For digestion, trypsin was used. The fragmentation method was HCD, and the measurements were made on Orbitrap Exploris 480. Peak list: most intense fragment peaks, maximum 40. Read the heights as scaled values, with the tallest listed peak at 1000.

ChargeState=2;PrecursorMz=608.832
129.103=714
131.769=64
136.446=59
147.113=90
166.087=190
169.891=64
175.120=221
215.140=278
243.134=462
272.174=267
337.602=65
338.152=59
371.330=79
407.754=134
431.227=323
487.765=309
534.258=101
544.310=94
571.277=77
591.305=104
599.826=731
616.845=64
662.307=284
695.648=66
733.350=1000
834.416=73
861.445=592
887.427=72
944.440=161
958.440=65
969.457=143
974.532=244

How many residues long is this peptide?
It contains 10 residues.

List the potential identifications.
ELIKAQETER
Assignment confidence: very high

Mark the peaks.
733.350: y6
599.826: precursor-H2O++
861.445: y7
243.134: b2
431.227: y7++
487.765: y8++
662.307: y5
215.140: a2
974.532: y8
175.120: y1
534.258: y4
544.310: y9++

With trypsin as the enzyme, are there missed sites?
The count is 1, after K4.